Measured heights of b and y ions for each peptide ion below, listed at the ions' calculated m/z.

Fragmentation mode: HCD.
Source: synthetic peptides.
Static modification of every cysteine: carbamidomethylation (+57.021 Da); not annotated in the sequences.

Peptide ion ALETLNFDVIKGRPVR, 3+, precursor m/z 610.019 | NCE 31
175.1190 10 y1
185.1284 33 b2
314.1711 5 b3
371.2401 4 y3
413.2745 2 y7 2+
415.2187 6 b4
462.8087 20 y8 2+
520.3222 10 y9 2+
528.3028 1 b5
584.3627 2 y5
593.8564 21 y10 2+
650.8779 63 y11 2+
707.4199 42 y12 2+
729.4092 1 b13 2+
757.9437 82 y13 2+
822.4650 100 y14 2+
825.5417 1 y7
827.4698 1 b15 2+
879.0071 3 y15 2+
924.6102 2 y8

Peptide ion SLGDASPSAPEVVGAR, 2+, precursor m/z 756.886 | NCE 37
175.1190 12 y1
201.1234 18 b2
246.1561 1 y2
258.1448 5 b3
303.1775 7 y3
373.1718 6 b4
399.7271 1 y8 2+
402.2459 7 y4
444.2089 3 b5
491.7694 4 y10 2+
501.3144 13 y5
531.2409 1 b6
630.3569 2 y6
727.4097 40 y7
798.4468 11 y8
885.4789 15 y9
982.5316 100 y10
1069.5636 28 y11
1140.6007 11 y12
1255.6277 2 y13
1312.6492 7 y14

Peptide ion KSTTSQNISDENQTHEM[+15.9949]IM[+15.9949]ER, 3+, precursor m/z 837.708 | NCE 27
489.2126 50 y7 2+
633.3203 25 b6
725.3085 50 y11 2+
826.3380 100 y13 2+
840.3590 50 y6
860.4472 50 b8
900.9034 50 b16 2+
939.9015 50 y15 2+
977.4179 50 y7
1047.4468 50 y17 2+
1062.5062 50 b10
1078.4656 25 y8
1097.9706 25 y18 2+
1148.4945 50 y19 2+
1192.0105 75 y20 2+

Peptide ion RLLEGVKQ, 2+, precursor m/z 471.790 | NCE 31
147.0764 60 y1
275.1714 31 y2
512.3191 12 b4
569.3406 40 b5
668.4090 100 b6
796.5040 73 b7

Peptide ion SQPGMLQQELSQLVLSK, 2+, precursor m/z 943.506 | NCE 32
147.1128 5 y1
216.0979 19 b2
234.1448 18 y2
347.2289 25 y3
370.1721 2 b4
446.2973 9 y4
501.2126 3 b5
559.3813 5 y5
614.2966 3 b6
687.4399 4 y6
742.3552 1 b7
774.4720 11 y7
835.9609 100 y15 2+
887.5560 9 y8
1016.5986 10 y9
1112.5405 7 b10
1144.6572 13 y10
1272.7158 11 y11
1385.7998 6 y12
1670.9146 4 y15

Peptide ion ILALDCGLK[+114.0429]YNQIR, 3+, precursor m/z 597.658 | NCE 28
175.1190 13 y1
227.1754 47 b2
288.2030 9 y2
298.2125 13 b3
416.2616 8 y3
468.2565 7 y6 2+
524.7985 2 y7 2+
530.3045 22 y4
553.3093 3 y8 2+
633.3246 26 y9 2+
690.8381 32 y10 2+
693.3679 42 y5
743.3756 3 b7
747.3801 25 y11 2+
752.3848 1 b12 2+
782.8987 100 y12 2+
839.4407 28 y13 2+
856.4597 1 b8
935.5057 22 y6
1048.5898 5 y7
1105.6113 12 y8
1265.6420 4 y9
1380.6688 5 y10

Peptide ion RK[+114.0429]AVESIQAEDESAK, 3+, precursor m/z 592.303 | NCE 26
218.1499 3 y2
285.1795 5 b4 2+
305.1819 7 y3
349.7008 4 b5 2+
393.2169 22 b6 2+
434.2245 5 y4
439.1985 13 y8 2+
449.7589 25 b7 2+
495.7405 8 y9 2+
513.7881 29 b8 2+
549.2515 9 y5
569.3518 11 b4
613.8280 3 b10 2+
678.2941 35 y6
698.3944 25 b5
749.3312 100 y7
785.4265 51 b6
877.3898 86 y8
898.5105 45 b7
990.4738 6 y9
1077.5059 7 y10

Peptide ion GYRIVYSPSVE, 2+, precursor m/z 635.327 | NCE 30
148.0604 55 y1
247.1288 55 y2
334.1609 3 y3
377.1932 8 b3
420.2242 6 b7 2+
431.2137 61 y4
468.7505 18 b8 2+
490.2773 8 b4
512.2665 13 b9 2+
518.2457 15 y5
561.8007 3 b10 2+
589.3456 32 b5
752.4090 48 b6
839.4410 100 b7
893.4615 4 y8
1023.5258 77 b9
1122.5942 25 b10

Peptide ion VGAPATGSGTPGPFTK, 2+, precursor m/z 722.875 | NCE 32
147.1128 5 y1
157.0972 21 b2
228.1343 10 b3
248.1605 8 y2
325.1870 5 b4
395.2289 2 y3
492.2816 9 y4
497.2718 3 b6
525.2667 2 y11 2+
549.3031 5 y5
609.3117 100 y13 2+
644.8303 10 y14 2+
646.3559 72 y6
747.4036 5 y7
799.3945 2 b10
804.4250 14 y8
891.4570 13 y9
948.4785 39 y10
1049.5262 43 y11
1050.5215 15 b13
1120.5634 18 y12
1217.6161 15 y13
1345.6747 1 y15

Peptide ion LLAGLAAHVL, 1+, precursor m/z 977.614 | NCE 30
227.1754 3 b2
231.1703 3 y2
355.2340 17 b4
368.2292 63 y3
439.2664 27 y4
468.3181 9 b5
510.3035 15 y5
539.3552 17 b6
610.3923 29 b7
680.4090 10 y7
747.4512 100 b8
751.4461 14 y8
846.5196 70 b9
864.5302 4 y9

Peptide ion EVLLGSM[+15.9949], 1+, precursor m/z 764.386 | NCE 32
166.0532 53 y1
229.1183 90 b2
253.0853 52 y2
310.1067 65 y3
342.2024 100 b3
423.1908 58 y4
536.2748 25 y5

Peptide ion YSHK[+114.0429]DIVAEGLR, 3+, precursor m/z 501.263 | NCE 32
175.1190 9 y1
251.1026 2 b2
288.2030 1 y2
322.6899 2 y6 2+
345.2245 24 y3
373.1668 5 b5 2+
388.1616 4 b3
429.7089 6 b6 2+
474.2671 31 y4
479.2431 1 b7 2+
545.3042 100 y5
626.3439 2 y10 2+
630.2994 2 b4
644.3726 28 y6
669.8599 2 y11 2+
745.3264 12 b5
757.4567 3 y7
858.4105 13 b6
872.4836 3 y8
957.4789 2 b7
1114.6215 2 y9

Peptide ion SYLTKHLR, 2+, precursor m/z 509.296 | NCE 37
175.1190 26 y1
251.1026 56 b2
277.1821 5 y4 2+
288.2030 12 y2
327.7059 13 y5 2+
364.1867 6 b3
384.2480 21 y6 2+
425.2619 47 y3
465.2344 2 b4
465.7796 8 y7 2+
553.3569 40 y4
654.4045 100 y5
767.4886 74 y6
930.5519 2 y7